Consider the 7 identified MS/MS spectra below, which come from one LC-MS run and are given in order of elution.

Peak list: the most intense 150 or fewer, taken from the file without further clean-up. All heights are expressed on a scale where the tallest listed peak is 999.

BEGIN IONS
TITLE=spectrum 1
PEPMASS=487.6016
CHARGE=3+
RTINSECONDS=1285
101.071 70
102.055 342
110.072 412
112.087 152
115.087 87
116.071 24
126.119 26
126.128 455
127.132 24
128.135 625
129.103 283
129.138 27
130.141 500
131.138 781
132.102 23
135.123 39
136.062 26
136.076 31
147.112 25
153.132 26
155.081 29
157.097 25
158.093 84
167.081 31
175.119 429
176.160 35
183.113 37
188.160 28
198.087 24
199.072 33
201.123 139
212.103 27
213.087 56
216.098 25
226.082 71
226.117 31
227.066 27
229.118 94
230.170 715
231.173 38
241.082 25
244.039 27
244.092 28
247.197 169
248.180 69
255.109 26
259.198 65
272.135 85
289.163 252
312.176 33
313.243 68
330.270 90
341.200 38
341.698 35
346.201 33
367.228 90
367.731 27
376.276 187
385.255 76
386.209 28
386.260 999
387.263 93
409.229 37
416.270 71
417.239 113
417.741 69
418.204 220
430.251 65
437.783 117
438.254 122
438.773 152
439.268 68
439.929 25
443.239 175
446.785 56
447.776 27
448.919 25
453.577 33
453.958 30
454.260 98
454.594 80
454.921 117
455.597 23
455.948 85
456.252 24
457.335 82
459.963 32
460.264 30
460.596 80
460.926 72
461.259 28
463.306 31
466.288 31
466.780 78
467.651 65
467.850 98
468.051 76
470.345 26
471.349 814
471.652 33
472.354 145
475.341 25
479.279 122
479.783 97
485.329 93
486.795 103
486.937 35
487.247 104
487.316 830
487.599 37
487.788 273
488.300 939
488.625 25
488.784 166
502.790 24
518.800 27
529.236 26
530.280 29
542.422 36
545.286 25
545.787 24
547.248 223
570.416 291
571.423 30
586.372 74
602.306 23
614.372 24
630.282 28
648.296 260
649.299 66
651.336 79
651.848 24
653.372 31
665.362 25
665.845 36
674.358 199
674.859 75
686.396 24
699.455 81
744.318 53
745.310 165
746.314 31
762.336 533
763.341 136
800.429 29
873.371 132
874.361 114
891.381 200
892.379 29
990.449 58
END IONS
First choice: IK(+229.16)VENTEENR, very strong
Calculated monoisotopic mass: 1459.7834 Da | Share of listed intensity explained: 47% | Protein match: Fructose-bisphosphate aldolase B (Aldob, Q91Y97)
Peak assignments: E immonium (102.055); R-NH3 immonium (112.087); reporter (126.119); reporter (126.128); reporter (127.132); reporter (128.135); reporter (129.138); reporter (130.141); reporter (131.138); y1-NH3 (158.093); y1 (175.119); cleaved tag (230.170); cleaved tag iso1 (231.173); y2-NH3 (272.135); y2 (289.163); y3 (418.204); b2 (471.349); b2 iso1 (472.354); precursor 3+ (487.599); y4-H2O (529.236); a3 (542.422); y4 (547.248); b3 (570.416); b3 iso1 (571.423); K(+229.16)VE internal (586.372); y5-H2O (630.282); y5 (648.296); y5 iso1 (649.299); y9-NH3 2+ (665.845); y9 2+ (674.358); y9 2+ iso1 (674.859); b4 (699.455); y6-NH3 (745.310); y6-NH3 iso1 (746.314); y6 (762.336); y6 iso1 (763.341); y7-H2O (873.371); y7-NH3 (874.361); y7 (891.381); y7 iso1 (892.379); y8 (990.449)

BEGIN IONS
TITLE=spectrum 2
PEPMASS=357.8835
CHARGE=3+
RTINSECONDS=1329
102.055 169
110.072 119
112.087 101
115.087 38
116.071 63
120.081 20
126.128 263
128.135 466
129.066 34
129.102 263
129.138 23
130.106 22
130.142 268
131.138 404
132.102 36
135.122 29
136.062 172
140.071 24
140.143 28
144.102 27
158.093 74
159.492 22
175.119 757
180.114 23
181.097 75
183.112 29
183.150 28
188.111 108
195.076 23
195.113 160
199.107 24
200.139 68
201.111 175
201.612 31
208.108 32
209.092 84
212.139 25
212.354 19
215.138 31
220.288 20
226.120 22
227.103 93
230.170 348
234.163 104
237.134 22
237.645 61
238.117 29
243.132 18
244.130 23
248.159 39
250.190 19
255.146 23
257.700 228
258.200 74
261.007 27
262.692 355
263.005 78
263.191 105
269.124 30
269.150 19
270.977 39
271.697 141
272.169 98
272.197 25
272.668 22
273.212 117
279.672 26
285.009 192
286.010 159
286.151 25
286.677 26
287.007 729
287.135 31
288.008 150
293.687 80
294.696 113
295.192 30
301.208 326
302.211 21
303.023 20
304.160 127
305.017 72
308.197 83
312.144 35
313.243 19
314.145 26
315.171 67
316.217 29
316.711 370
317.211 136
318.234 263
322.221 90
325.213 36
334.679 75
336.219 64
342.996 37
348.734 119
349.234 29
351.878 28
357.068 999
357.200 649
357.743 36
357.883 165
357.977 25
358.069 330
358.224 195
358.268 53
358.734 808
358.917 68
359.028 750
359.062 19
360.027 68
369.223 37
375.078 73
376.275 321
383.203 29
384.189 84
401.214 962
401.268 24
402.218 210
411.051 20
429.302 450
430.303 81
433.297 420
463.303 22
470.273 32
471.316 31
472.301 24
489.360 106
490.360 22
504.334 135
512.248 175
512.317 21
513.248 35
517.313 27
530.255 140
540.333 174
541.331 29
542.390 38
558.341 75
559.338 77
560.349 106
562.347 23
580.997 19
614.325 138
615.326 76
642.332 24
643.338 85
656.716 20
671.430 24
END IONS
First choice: AK(+229.16)LEPER, strong
Calculated monoisotopic mass: 1070.6287 Da | Share of listed intensity explained: 34% | Protein match: Homogentisate 1,2-dioxygenase (Hgd, O09173)
Peak assignments: E immonium (102.055); R-NH3 immonium (112.087); reporter (126.128); reporter (128.135); reporter (129.138); reporter (130.142); reporter (131.138); y1-NH3 (158.093); y1 (175.119); y3 2+ (201.111); y3 2+ iso1 (201.612); cleaved tag (230.170); b3-H2O 2+ (262.692); b3-H2O 2+ iso1 (263.191); b3 2+ (271.697); b3 2+ iso1 (272.197); y2-H2O (286.151); y2-NH3 (287.135); y2 (304.160); b4 2+ (336.219); precursor-H2O 3+ (351.878); precursor 3+ (357.883); y3-H2O (383.203); y3-NH3 (384.189); y3 (401.214); y3 iso1 (402.218); b2 (429.302); b2 iso1 (430.303); y4-H2O (512.248); y4-H2O iso1 (513.248); y4 (530.255); b3 (542.390); y5 (643.338); b4 (671.430)

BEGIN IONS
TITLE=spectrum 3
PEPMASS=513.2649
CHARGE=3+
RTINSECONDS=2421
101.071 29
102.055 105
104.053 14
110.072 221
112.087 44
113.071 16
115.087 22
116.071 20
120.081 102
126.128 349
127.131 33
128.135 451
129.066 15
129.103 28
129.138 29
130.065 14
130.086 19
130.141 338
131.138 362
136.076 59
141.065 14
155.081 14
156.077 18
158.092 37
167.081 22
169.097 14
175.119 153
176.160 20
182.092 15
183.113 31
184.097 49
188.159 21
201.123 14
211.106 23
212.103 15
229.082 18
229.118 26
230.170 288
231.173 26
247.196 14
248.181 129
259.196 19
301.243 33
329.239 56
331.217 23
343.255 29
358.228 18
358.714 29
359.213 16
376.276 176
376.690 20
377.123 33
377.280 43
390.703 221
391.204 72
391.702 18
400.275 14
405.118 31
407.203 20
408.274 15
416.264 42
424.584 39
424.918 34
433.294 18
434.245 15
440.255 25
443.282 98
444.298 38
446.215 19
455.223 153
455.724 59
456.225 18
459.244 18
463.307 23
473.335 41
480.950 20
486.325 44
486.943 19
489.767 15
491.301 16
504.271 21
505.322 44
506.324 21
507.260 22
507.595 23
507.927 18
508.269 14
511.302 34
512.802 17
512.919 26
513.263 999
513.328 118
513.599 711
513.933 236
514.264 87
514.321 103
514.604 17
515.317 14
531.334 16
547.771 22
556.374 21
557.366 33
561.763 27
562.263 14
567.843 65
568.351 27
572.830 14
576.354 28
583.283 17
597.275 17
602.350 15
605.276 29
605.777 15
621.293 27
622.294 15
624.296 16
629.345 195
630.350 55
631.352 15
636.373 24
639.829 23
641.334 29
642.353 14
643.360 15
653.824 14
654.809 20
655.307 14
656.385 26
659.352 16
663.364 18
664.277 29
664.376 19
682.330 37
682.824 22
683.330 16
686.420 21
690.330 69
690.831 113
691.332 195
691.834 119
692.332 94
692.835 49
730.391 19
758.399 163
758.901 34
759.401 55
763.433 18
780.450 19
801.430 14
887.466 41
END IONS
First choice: (+229.16)-VNADEVGGEALGR and a sodium ion in place of a proton (+21.982 Da), position not fixed by the fragments, strong
Peak assignments: E immonium (102.055); R-NH3 immonium (112.087); reporter (126.128); reporter (127.131); reporter (128.135); reporter (129.138); reporter (130.141); reporter (131.138); y1-NH3 (158.092); y1 (175.119); cleaved tag (230.170); cleaved tag iso1 (231.173); a1 (301.243); b1 (329.239); y8 2+ (390.703); y8 2+ iso1 (391.204); y8 2+ iso2 (391.702); y4 (416.264); b2 (443.282); y9-H2O 2+ (446.215); y9 2+ (455.223); y9 2+ iso1 (455.724); y9 2+ iso2 (456.225); a3 (486.325); precursor-H2O 3+ (507.260); precursor-H2O 3+ iso1 (507.595); precursor-H2O 3+ iso2 (507.927); precursor 3+ (513.263); precursor 3+ iso1 (513.599); precursor 3+ iso2 (513.933); precursor 3+ iso3 (514.264); y12 2+ (605.276); y12 2+ iso1 (605.777); b4 (629.345); b4 iso1 (630.350); b4 iso2 (631.352)

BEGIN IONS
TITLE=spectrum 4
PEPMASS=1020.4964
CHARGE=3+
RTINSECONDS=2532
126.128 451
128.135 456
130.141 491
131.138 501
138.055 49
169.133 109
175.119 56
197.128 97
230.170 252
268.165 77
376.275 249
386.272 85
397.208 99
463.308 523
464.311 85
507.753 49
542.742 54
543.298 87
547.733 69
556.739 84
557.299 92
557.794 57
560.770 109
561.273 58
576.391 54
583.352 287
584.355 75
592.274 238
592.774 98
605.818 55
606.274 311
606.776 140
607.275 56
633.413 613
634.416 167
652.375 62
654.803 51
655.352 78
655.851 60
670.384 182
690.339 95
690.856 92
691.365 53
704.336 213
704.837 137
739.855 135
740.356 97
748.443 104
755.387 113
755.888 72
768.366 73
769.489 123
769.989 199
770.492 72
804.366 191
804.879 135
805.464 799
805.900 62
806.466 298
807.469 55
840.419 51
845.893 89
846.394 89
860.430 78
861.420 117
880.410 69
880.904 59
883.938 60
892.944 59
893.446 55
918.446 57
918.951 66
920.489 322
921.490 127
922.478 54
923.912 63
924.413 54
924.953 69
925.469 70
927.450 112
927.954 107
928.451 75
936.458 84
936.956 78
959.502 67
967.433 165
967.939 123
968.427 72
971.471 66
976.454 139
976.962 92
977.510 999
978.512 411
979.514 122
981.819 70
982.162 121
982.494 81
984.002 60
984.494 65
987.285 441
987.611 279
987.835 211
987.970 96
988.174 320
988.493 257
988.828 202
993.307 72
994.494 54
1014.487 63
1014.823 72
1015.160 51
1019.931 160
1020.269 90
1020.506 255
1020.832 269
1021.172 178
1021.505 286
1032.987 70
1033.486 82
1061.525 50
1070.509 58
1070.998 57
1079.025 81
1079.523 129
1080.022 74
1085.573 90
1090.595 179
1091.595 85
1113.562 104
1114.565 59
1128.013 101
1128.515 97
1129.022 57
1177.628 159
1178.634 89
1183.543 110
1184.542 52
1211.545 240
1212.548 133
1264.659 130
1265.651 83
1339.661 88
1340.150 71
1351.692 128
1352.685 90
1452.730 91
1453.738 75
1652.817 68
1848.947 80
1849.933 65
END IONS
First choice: (+229.16)-RQS(+79.97)SPSC(+57.02)VPVAETSSSIGN(+0.98)GDGISK(+229.16), strong
Calculated monoisotopic mass: 3058.4684 Da | Share of listed intensity explained: 65% | Protein match: Mitogen-activated protein kinase kinase kinase kinase 5 (Map4k5, Q8BPM2)
Peak assignments: reporter (126.128); reporter (128.135); reporter (130.141); reporter (131.138); VP-CO internal (169.133); VP internal (197.128); cleaved tag (230.170); PVA internal (268.165); y1 (376.275); b1 (386.272); PVAE internal (397.208); y2 (463.308); y2 iso1 (464.311); b7-H3PO4 2+ (507.753); b7-H2O 2+ (547.733); b7 2+ (556.739); y3 (576.391); b3-H3PO4 (583.352); b3-H3PO4 iso1 (584.355); b9-H3PO4 2+ (605.818); b8 2+ (606.274); b8 2+ iso1 (606.776); b8 2+ iso2 (607.275); y4 (633.413); y4 iso1 (634.416); b9 2+ (654.803); b10-H3PO4 2+ (655.352); b10-H3PO4 2+ iso1 (655.851); b4-H3PO4 (670.384); b10 2+ (704.336); b10 2+ iso1 (704.837); b11 2+ (739.855); b11 2+ iso1 (740.356); y5 (748.443); b12-H3PO4 2+ (755.387); b12-H3PO4 2+ iso1 (755.888); b4 (768.366); y6 (805.464); y6 iso1 (806.466); y6 iso2 (807.469); b13-H2O 2+ (845.893); b13-H2O 2+ iso1 (846.394); b15-H3PO4 2+ (892.944); b15-H3PO4 2+ iso1 (893.446); y7 (920.489); y7 iso1 (921.490); b16-H3PO4 2+ (936.458); b16-H3PO4 2+ iso1 (936.956); y8-H2O (959.502); y8 (977.510); y8 iso1 (978.512); y8 iso2 (979.514); precursor-H3PO4 3+ (987.835); precursor-H3PO4 3+ iso1 (988.174); precursor-H2O 3+ (1014.487); precursor-H2O 3+ iso1 (1014.823); precursor-H2O 3+ iso2 (1015.160); b17-H2O 2+ (1032.987); b17-H2O 2+ iso1 (1033.486); b18 2+ (1070.509); b19-H3PO4 2+ (1079.025); b19-H3PO4 2+ iso1 (1079.523); b19-H3PO4 2+ iso2 (1080.022); y9 (1090.595); y9 iso1 (1091.595); b8-H3PO4 (1113.562); b8-H3PO4 iso1 (1114.565); b19 2+ (1128.013); b19 2+ iso1 (1128.515); b19 2+ iso2 (1129.022); y10 (1177.628); y10 iso1 (1178.634); a8 (1183.543); a8 iso1 (1184.542); b8 (1211.545); b8 iso1 (1212.548); y11 (1264.659); y12 (1351.692); y12 iso1 (1352.685); y13 (1452.730); y13 iso1 (1453.738); y15 (1652.817); y17 (1848.947)

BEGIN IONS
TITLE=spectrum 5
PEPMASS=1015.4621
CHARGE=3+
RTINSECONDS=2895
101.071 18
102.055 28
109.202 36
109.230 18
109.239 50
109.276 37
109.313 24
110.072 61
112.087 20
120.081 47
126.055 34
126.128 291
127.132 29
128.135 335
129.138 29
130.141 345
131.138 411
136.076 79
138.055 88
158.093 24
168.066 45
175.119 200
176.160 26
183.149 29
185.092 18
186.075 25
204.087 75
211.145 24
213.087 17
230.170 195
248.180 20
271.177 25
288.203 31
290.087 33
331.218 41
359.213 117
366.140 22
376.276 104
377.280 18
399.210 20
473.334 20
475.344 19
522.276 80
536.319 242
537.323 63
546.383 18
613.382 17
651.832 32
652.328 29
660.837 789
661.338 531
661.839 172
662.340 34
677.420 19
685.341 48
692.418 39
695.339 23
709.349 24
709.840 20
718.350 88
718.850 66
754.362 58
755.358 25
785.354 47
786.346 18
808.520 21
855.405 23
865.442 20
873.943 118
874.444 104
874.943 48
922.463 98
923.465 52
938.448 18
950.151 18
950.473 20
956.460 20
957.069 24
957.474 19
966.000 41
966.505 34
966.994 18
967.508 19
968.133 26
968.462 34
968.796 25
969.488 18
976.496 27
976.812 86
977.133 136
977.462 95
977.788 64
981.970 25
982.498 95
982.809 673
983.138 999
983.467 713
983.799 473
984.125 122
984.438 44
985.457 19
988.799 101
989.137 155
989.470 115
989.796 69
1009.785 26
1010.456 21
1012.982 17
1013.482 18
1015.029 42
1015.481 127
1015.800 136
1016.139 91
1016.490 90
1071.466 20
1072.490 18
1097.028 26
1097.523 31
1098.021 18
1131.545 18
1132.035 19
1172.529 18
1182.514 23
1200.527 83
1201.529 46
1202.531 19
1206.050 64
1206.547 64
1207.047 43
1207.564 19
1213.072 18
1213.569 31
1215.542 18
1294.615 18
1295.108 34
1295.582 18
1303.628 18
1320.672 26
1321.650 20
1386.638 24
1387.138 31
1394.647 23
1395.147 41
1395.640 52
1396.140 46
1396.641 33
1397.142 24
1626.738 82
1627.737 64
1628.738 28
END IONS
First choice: (+229.16)-EYYSTES(+79.97)EPLTN(+0.98)GGQRPSSDTFLR, strong
Calculated monoisotopic mass: 3043.3651 Da | Share of listed intensity explained: 71% | Protein match: Bridge-like lipid transfer protein family member 3B (Bltp3b, A2RSJ4)
Peak assignments: Q immonium (101.071); E immonium (102.055); R-NH3 immonium (112.087); F immonium (120.081); reporter (126.128); reporter (127.132); reporter (128.135); reporter (129.138); reporter (130.141); reporter (131.138); Y immonium (136.076); y1-NH3 (158.093); y1 (175.119); PL-CO internal (183.149); PS internal (185.092); PL internal (211.145); cleaved tag (230.170); y2-NH3 (271.177); y2 (288.203); a1 (331.218); b1 (359.213); GGQR internal (399.210); b2 (522.276); y4 (536.319); y4 iso1 (537.323); y12-H2O 2+ (651.832); y12-H2O 2+ iso1 (652.328); y12 2+ (660.837); y12 2+ iso1 (661.338); y12 2+ iso2 (661.839); y12 2+ iso3 (662.340); b3 (685.341); y13-H2O 2+ (709.349); y13-NH3 2+ (709.840); y13 2+ (718.350); y13 2+ iso1 (718.850); b4-H2O (754.362); b5-H2O (855.405); y16 2+ (873.943); y16 2+ iso1 (874.444); y16 2+ iso2 (874.943); y8 (922.463); y8 iso1 (923.465); precursor-H3PO4 3+ (982.809); precursor-H3PO4 3+ iso1 (983.138); precursor-H3PO4 3+ iso2 (983.467); precursor-H3PO4 3+ iso3 (983.799); precursor-NH3 3+ (1009.785); b16-H3PO4 2+ (1012.982); b16-H3PO4 2+ iso1 (1013.482); y21-H3PO4 2+ (1131.545); b8-H3PO4 (1200.527); b8-H3PO4 iso1 (1201.529); b8-H3PO4 iso2 (1202.531); b20-H3PO4 2+ (1206.050); b20-H3PO4 2+ iso1 (1206.547); b20-H3PO4 2+ iso2 (1207.047); y22-H3PO4 2+ (1213.072); y22-H3PO4 2+ iso1 (1213.569); y12-NH3 (1303.628); y12 (1320.672); b23-H3PO4 2+ (1386.638); b23-H3PO4 2+ iso1 (1387.138); b12-H3PO4 (1626.738); b12-H3PO4 iso1 (1627.737); b12-H3PO4 iso2 (1628.738)

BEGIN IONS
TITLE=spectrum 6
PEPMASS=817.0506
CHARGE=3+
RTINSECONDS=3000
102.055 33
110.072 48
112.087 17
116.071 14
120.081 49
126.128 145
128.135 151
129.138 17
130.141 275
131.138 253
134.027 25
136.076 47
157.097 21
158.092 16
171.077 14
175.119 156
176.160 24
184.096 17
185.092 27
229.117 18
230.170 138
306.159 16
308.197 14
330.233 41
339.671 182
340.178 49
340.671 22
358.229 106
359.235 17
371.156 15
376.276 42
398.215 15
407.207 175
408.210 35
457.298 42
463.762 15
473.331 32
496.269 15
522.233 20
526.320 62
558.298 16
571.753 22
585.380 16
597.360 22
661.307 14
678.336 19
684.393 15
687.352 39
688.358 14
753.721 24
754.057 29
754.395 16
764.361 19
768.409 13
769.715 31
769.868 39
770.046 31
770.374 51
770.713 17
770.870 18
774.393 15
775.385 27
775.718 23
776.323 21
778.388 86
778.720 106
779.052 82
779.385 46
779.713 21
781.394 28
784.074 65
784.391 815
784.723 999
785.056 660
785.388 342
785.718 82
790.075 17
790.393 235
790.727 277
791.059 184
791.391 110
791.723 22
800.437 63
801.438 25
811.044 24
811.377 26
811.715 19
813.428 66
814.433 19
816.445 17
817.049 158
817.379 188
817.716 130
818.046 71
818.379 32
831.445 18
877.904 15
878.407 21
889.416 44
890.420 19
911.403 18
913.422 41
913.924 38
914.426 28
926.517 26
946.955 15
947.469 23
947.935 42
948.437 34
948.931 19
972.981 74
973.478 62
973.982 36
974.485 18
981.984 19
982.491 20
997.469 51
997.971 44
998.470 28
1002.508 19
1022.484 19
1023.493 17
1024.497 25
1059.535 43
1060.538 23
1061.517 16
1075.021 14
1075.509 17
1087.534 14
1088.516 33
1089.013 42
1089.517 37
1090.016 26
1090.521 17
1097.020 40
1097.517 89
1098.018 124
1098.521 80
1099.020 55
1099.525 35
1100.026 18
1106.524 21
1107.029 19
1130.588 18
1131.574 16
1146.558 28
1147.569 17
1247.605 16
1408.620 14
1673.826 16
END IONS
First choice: (+229.16)-QVS(+79.97)ASELC(+57.02)TSGILDRDTMR via the M+1 peak, strong; else (+229.16)-QVSAS(+79.97)ELC(+57.02)TSGILDRDTMR via the M+1 peak, very weak
Calculated monoisotopic mass: 2447.1389 Da | Share of listed intensity explained: 24% | Protein match: Epiplakin (Eppk1, Q8R0W0)
Peak assignments (first sequence): E immonium (102.055); R-NH3 immonium (112.087); reporter (126.128); reporter (128.135); reporter (129.138); reporter (130.141); reporter (131.138); y1-NH3 (158.092); y1 (175.119); cleaved tag (230.170); y2 (306.159); a1 (330.233); y5 2+ (339.671); b1 (358.229); b1 iso1 (359.235); y3 (407.207); y3 iso1 (408.210); b2 (457.298); y4 (522.233); b3-H3PO4 (526.320); b4-H3PO4 (597.360); y5-NH3 (661.307); y5 (678.336); b5-H3PO4 (684.393); b5-H2O (764.361); precursor-NH3 3+ (811.044); precursor-NH3 3+ iso1 (811.377); precursor-NH3 3+ iso2 (811.715); b6-H3PO4 (813.428); b6-H3PO4 iso1 (814.433); y7-NH3 (889.416); y7-NH3 iso1 (890.420); b6 (911.403); b7-H3PO4 (926.517); y8-NH3 (1002.508); b7 (1024.497); y10-NH3 (1146.558); y10-NH3 iso1 (1147.569); y11-NH3 (1247.605)

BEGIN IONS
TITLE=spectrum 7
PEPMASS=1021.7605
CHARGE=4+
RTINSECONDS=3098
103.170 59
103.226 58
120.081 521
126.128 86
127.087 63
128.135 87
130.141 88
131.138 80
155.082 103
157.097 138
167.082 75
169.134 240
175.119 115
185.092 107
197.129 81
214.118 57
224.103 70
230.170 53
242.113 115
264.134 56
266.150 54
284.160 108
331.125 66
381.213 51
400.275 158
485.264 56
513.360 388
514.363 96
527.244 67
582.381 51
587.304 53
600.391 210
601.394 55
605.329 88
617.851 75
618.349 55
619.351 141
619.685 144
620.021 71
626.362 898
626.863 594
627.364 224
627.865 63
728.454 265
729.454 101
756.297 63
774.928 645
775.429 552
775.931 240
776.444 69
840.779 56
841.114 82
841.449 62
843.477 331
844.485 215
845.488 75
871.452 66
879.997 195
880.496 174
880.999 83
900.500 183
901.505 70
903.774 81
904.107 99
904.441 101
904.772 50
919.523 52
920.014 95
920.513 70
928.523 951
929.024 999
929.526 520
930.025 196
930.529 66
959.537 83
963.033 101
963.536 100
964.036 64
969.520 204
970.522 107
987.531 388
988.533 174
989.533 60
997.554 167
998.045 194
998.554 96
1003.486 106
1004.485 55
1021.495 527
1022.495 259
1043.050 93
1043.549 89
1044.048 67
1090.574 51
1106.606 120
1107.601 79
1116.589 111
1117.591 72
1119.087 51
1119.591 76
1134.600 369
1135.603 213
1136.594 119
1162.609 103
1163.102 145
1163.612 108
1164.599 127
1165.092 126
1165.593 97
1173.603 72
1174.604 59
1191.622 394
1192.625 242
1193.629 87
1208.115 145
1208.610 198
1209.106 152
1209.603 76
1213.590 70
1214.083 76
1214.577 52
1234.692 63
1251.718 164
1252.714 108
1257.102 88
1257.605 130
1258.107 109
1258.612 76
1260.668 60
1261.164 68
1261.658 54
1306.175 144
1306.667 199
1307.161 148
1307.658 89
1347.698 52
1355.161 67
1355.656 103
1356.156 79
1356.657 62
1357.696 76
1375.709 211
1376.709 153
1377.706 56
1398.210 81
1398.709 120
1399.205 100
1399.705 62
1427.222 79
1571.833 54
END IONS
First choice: (+229.16)-GLLSQN(+0.98)GSFGPSPVSGGEC(+57.02)S(+79.97)PPLPAEPPGRPLSATLSR, strong
Calculated monoisotopic mass: 4082.9976 Da | Share of listed intensity explained: 86% | Protein match: Transport and Golgi organization protein 1 homolog (Mia3, Q8BI84)
Peak assignments: F immonium (120.081); reporter (126.128); GP-CO internal (127.087); reporter (128.135); reporter (130.141); reporter (131.138); GP internal (155.082); PS-CO internal (157.097); PS-H2O internal (167.082); PV-CO internal (169.134); y1 (175.119); PS internal (185.092); PV internal (197.129); GPS-H2O internal (224.103); cleaved tag (230.170); GPS internal (242.113); SPV-H2O internal (266.150); SPV internal (284.160); SQN(+0.98) internal (331.125); PSPV internal (381.213); b2 (400.275); b3 (513.360); b3 iso1 (514.363); PVSGGE internal (527.244); b4-H2O (582.381); b4 (600.391); b4 iso1 (601.394); PPLPAE internal (605.329); y12-NH3 2+ (617.851); y12-NH3 2+ iso1 (618.349); y18 3+ (619.351); y18 3+ iso1 (619.685); y18 3+ iso2 (620.021); y12 2+ (626.362); y12 2+ iso1 (626.863); y12 2+ iso2 (627.364); y12 2+ iso3 (627.865); b5 (728.454); b5 iso1 (729.454); y15 2+ (774.928); y15 2+ iso1 (775.429); y15 2+ iso2 (775.931); b6 (843.477); b6 iso1 (844.485); b6 iso2 (845.488); y17 2+ (879.997); y17 2+ iso1 (880.496); y17 2+ iso2 (880.999); b7 (900.500); b7 iso1 (901.505); y26 3+ (903.774); y26 3+ iso1 (904.107); y26 3+ iso2 (904.441); y26 3+ iso3 (904.772); y18-H2O 2+ (919.523); y18-NH3 2+ (920.014); y18-NH3 2+ iso1 (920.513); y18 2+ (928.523); y18 2+ iso1 (929.024); y18 2+ iso2 (929.526); y18 2+ iso3 (930.025); a8 (959.537); y19-H3PO4 2+ (963.033); y19-H3PO4 2+ iso1 (963.536); y19-H3PO4 2+ iso2 (964.036); b8-H2O (969.520); b8-H2O iso1 (970.522); b8 (987.531); b8 iso1 (988.533); b8 iso2 (989.533); y20-H3PO4 2+ (1043.050); y20-H3PO4 2+ iso1 (1043.549); y20-H3PO4 2+ iso2 (1044.048); a9 (1106.606); a9 iso1 (1107.601); b9-H2O (1116.589); b9-H2O iso1 (1117.591); b9 (1134.600); b9 iso1 (1135.603); y23-H3PO4 2+ (1164.599); y23-H3PO4 2+ iso1 (1165.092); y23-H3PO4 2+ iso2 (1165.593); b10-H2O (1173.603); b10-H2O iso1 (1174.604); b10 (1191.622); b10 iso1 (1192.625); b10 iso2 (1193.629); y24-H3PO4 2+ (1208.115); y24-H3PO4 2+ iso1 (1208.610); y24-H3PO4 2+ iso2 (1209.106); y24-H3PO4 2+ iso3 (1209.603); y23 2+ (1213.590); y23 2+ iso1 (1214.083); y23 2+ iso2 (1214.577); y12-NH3 (1234.692); y12 (1251.718); y12 iso1 (1252.714); y24 2+ (1257.102); y24 2+ iso1 (1257.605); y24 2+ iso2 (1258.107); y24 2+ iso3 (1258.612); y26-H3PO4 2+ (1306.175); y26-H3PO4 2+ iso1 (1306.667); y26-H3PO4 2+ iso2 (1307.161); y26-H3PO4 2+ iso3 (1307.658); y26 2+ (1355.161); y26 2+ iso1 (1355.656); y26 2+ iso2 (1356.156); y26 2+ iso3 (1356.657); b12-H2O (1357.696); b12 (1375.709); b12 iso1 (1376.709); b12 iso2 (1377.706); y28-H3PO4 2+ (1398.210); y28-H3PO4 2+ iso1 (1398.709); y28-H3PO4 2+ iso2 (1399.205); y28-H3PO4 2+ iso3 (1399.705); b14 (1571.833)

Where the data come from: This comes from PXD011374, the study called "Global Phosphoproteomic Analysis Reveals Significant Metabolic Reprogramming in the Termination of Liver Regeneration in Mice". This sample is of Mus musculus origin. Sample details: material: liver; extract: phosphopeptides (IMAC enrichment). The sample was digested using trypsin. MS2 spectra: HCD, acquired on Q Exactive Plus.